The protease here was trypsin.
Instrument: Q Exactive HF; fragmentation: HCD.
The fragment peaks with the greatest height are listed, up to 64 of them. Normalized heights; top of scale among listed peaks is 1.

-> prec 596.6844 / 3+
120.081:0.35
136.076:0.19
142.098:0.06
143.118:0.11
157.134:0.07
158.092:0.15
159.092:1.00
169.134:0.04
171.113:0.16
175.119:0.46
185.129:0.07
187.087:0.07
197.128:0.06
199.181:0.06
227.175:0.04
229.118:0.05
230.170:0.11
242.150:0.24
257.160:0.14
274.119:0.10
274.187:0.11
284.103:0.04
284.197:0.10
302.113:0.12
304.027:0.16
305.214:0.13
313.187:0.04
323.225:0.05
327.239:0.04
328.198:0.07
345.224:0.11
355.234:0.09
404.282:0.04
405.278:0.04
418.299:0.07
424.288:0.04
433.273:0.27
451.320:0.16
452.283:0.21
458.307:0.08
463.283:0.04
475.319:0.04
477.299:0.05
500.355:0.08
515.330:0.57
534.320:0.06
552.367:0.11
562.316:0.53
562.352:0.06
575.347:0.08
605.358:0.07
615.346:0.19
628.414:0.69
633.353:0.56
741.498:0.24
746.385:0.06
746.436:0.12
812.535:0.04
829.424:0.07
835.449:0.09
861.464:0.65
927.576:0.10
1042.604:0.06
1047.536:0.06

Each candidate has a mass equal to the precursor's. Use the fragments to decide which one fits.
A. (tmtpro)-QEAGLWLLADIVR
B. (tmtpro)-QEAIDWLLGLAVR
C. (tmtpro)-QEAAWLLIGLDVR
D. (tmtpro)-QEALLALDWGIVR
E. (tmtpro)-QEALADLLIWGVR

B; (tmtpro)-QEAIDWLLGLAVR. Compare the matched b and y ions: 5 for A, 15 for B, 5 for C, 7 for D and 7 for E.

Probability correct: 99%
Peak identities:
int(LG-CO) 143.12
int(AI-CO) 157.13
y1-NH3 158.09
imm. W 159.09
int(LG) 171.11
y1 175.12
int(AI) 185.13
int(LL-CO) 199.18
int(LL) 227.18
int(ID) 229.12
int(GLA) 242.15
y2-NH3 257.16
int(DW-CO) 274.12
y2 274.19
int(LLG) 284.20
int(DW) 302.11
cleaved tag 305.21
y3-NH3 328.20
y3 345.22
int(LGLA) 355.23
a1 405.28
b1 433.27
y4 458.31
y5 515.33
a2 534.32
b2 562.32
a3 605.36
b3-H2O 615.35
y6 628.41
b3 633.35
y7 741.50
b4 746.44
b5 861.46
y8 927.58
y9 1042.60
b6 1047.54